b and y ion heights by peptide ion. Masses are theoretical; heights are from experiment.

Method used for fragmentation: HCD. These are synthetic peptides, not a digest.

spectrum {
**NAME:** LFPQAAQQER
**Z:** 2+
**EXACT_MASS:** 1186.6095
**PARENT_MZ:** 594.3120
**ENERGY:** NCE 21
1) 175.119  27 <y1>
2) 261.160  469 <b2>
3) 304.162  23 <y2>
4) 358.213  18 <b3>
5) 415.709  20 <y7²⁺>
6) 432.220  41 <y3>
7) 464.236  10000 <y8²⁺>
8) 486.271  36 <b4>
9) 537.770  207 <y9²⁺>
10) 557.308  69 <b5>
11) 560.279  88 <y4>
12) 628.345  42 <b6>
13) 631.316  165 <y5>
14) 702.353  206 <y6>
15) 756.404  22 <b7>
16) 830.411  77 <y7>
17) 884.462  16 <b8>
18) 927.464  1118 <y8>
19) 1013.505  8 <b9>
}

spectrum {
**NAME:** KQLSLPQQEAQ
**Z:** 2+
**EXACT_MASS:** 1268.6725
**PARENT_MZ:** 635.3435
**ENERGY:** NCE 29
1) 147.076  7222 <y1>
2) 218.114  4700 <y2>
3) 257.161  482 <b2>
4) 334.211  93 <b6²⁺>
5) 347.156  641 <y3>
6) 370.245  2061 <b3>
7) 398.240  518 <b7²⁺>
8) 457.277  1533 <b4>
9) 462.269  1179 <b8²⁺>
10) 475.215  1188 <y4>
11) 526.790  1714 <b9²⁺>
12) 562.309  562 <b10²⁺>
13) 570.361  10000 <b5>
14) 603.273  217 <y5>
15) 667.414  327 <b6>
16) 700.326  8892 <y6>
17) 795.472  2068 <b7>
18) 813.410  796 <y7>
19) 900.442  229 <y8>
20) 923.531  1414 <b8>
21) 1013.526  119 <y9>
22) 1052.573  2177 <b9>
23) 1123.611  2444 <b10>
}

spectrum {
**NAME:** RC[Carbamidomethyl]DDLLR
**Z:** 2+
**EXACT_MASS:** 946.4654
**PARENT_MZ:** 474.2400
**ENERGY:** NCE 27
1) 175.119  6978 <y1>
2) 274.100  85 <b4²⁺>
3) 288.203  308 <y2>
4) 317.139  288 <b2>
5) 330.642  180 <b5²⁺>
6) 387.184  83 <b6²⁺>
7) 401.287  9375 <y3>
8) 432.166  3433 <b3>
9) 516.314  3511 <y4>
10) 547.193  10000 <b4>
11) 631.341  541 <y5>
12) 660.277  3601 <b5>
13) 773.361  4453 <b6>
14) 791.372  1833 <y6>
}

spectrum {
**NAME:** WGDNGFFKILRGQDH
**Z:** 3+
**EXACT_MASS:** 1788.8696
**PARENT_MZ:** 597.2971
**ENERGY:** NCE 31
1) 156.077  10000 <y1>
2) 244.108  686 <b2>
3) 271.104  823 <y2>
4) 359.135  627 <b3>
5) 363.188  199 <y6²⁺>
6) 419.730  942 <y7²⁺>
7) 456.184  743 <y4>
8) 483.778  593 <y8²⁺>
9) 533.261  370 <b9²⁺>
10) 557.312  1248 <y9²⁺>
11) 612.285  739 <y5>
12) 630.846  688 <y10²⁺>
13) 659.357  2040 <y11²⁺>
14) 696.365  534 <b12²⁺>
15) 716.378  2847 <y12²⁺>
16) 725.369  2610 <y6>
17) 773.892  2996 <y13²⁺>
18) 802.402  9165 <y14²⁺>
19) 817.907  707 <b14²⁺>
20) 838.453  1940 <y7>
21) 966.548  662 <y8>
22) 1113.616  514 <y9>
}

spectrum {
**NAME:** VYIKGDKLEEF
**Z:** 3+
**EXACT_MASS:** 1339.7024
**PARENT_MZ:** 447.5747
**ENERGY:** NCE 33
1) 166.086  10000 <y1>
2) 263.139  3013 <b2>
3) 295.129  423 <y2>
4) 376.223  253 <b3>
5) 483.251  4749 <y8²⁺>
6) 539.793  1316 <y9²⁺>
7) 621.324  1757 <y10²⁺>
8) 665.350  805 <y5>
9) 676.366  505 <b6>
10) 780.377  720 <y6>
11) 804.461  222 <b7>
12) 837.399  4678 <y7>
13) 965.494  5889 <y8>
14) 1078.578  372 <y9>
}

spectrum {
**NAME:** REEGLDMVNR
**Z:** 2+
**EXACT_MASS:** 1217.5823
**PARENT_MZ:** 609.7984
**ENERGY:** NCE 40
1) 175.119  10000 <y1>
2) 286.151  1028 <b2>
3) 415.194  1007 <b3>
4) 472.215  306 <b4>
5) 519.271  2605 <y4>
6) 585.299  942 <b5>
7) 634.298  263 <y5>
8) 700.326  5386 <b6>
9) 804.403  931 <y7>
10) 831.367  1246 <b7>
11) 933.446  343 <y8>
12) 1044.478  368 <b9>
13) 1062.488  430 <y9>
}